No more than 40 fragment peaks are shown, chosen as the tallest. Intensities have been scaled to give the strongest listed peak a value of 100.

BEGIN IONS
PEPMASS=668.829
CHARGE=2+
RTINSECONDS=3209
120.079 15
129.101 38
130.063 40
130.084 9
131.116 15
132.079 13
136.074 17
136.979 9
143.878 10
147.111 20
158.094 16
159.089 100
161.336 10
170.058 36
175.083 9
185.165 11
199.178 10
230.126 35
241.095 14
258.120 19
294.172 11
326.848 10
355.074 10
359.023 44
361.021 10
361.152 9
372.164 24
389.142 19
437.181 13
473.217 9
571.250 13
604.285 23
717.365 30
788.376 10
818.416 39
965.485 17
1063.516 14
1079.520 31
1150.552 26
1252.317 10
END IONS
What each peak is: 159.09 (W immonium), 818.42 (y7), 129.10 (y1-H2O), 230.13 (a2), 1079.52 (y9), 717.37 (y6), 1150.55 (y10), 372.16 (b3), 604.29 (y5), 147.11 (y1), 258.12 (b2), 965.49 (y8), 120.08 (F immonium), 130.08 (y1-NH3), 473.22 (internal TLEE)
Suggested sequence: WANFTLEEQAK - very strong
Modifications: none
Monoisotopic mass: 1335.6459 Da
Share of listed intensity explained: 53%
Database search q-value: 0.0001
Protein: Trifunctional UDP-glucose 4,6-dehydratase/UDP-4-keto-6-deoxy-D-glucose 3,5-epimerase/UDP-4-keto-L-rhamnose-reductase RHM1 (RHM1, Q9SYM5)
Residues: 618-628
Taxon: Arabidopsis thaliana
Order not shown by the fragments: E7-A10

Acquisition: The sample was obtained from Arabidopsis thaliana. Digestion was done with trypsin. Fragmentation by HCD; spectra measured on Orbitrap Exploris 480.